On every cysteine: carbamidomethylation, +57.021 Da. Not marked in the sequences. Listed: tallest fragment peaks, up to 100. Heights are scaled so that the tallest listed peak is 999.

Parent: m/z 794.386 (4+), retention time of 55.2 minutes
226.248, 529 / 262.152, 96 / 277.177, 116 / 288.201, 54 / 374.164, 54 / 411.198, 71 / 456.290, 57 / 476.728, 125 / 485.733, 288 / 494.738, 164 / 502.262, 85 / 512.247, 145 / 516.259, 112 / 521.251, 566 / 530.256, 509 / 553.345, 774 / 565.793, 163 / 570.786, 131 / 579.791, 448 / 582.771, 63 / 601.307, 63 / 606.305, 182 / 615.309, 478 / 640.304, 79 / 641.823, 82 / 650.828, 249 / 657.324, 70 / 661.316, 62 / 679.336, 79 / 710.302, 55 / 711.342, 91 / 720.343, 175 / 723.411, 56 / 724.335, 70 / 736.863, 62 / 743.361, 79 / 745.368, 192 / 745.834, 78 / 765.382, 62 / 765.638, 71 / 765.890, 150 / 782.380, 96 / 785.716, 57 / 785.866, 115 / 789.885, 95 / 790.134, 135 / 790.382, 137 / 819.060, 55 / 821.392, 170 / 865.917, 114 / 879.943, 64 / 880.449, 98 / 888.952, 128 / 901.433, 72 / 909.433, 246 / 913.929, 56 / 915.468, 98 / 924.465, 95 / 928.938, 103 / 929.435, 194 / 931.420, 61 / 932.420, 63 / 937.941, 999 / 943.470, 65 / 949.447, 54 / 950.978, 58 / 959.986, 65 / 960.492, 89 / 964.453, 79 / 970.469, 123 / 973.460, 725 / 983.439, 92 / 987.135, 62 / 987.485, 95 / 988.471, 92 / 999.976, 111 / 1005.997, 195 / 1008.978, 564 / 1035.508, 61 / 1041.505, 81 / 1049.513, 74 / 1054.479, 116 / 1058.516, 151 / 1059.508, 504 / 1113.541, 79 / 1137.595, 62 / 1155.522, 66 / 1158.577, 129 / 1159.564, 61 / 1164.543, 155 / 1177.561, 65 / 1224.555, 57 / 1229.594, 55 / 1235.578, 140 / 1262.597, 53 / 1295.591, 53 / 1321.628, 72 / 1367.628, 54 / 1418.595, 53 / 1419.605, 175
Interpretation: SQGTKPTGGSSAVAAGSSASHIASQQTS[Phospho]PPALR
Confidence: secure, 98%
Mods: phosphorylation on S28
Calculated monoisotopic mass: 3173.5102 Da
Backbone bonds with an ion: 22 of 32
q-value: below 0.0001
Peak assignments: y5++ (277.18); y2 (288.20); b4 (374.16); y7++ (411.20); y4 (456.29); b11-H2O++ (485.73); b11++ (494.74); b5 (502.26); b12-H2O++ (521.25); b12++ (530.26); y5 (553.35); b13-H2O++ (570.79); b13++ (579.79); y10++ (582.77); b14-H2O++ (606.31); b14++ (615.31); b15-H2O++ (641.82); b15++ (650.83); b16++ (679.34); y6 (720.34); y7-H3PO4 (723.41); y13++ (743.36); precursor-H2O++++ (789.89); precursor-NH3++++ (790.13); precursor-NH3++++ 13C (790.38); b27+++ (819.06); y7 (821.39); y16++ (865.92); y18-H3PO4++ (888.95); b10 (901.43); y17++ (909.43); b21++ (913.93); y19-H3PO4++ (924.47); y18-H2O++ (928.94); y18-NH3++ (929.44); y8-NH3 (932.42); y18++ (937.94); y8 (949.45); y20-H3PO4++ (959.99); y20-H3PO4++ 13C (960.49); y19-H2O++ (964.45); b22++ (970.47); y19++ (973.46); y31+++ (987.14); b11 (988.47); y20-H2O++ (999.98); b23++ (1006.00); y20++ (1008.98); b12-H2O (1041.51); b24++ (1049.51); y21++ (1058.52); b12 (1059.51); b25++ (1113.54); y11-H3PO4 (1137.60); b13 (1158.58); y10 (1164.54); b26++ (1177.56); b14 (1229.59); y11 (1235.58); b28-H3PO4++ (1262.60)

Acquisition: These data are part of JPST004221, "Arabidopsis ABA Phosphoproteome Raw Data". Source species: Arabidopsis thaliana. The study tracks how the Arabidopsis phosphoproteome responds to abscisic acid over time in shoots and roots. Two-week-old wild-type Col-0 seedlings were treated with 50 µM ABA for 0, 15, 30 and 90 min, with three independent biological replicates per condition. Sample conditions: strain: Col-0; genotype: wild type; material: root; treatment: abscisic acid (ABA); dose: 50 µM; time: 0 min; extract: phosphopeptide enrichment (HAMMOC). The proteins underwent trypsin digestion. How were the spectra acquired? On Q Exactive, using HCD.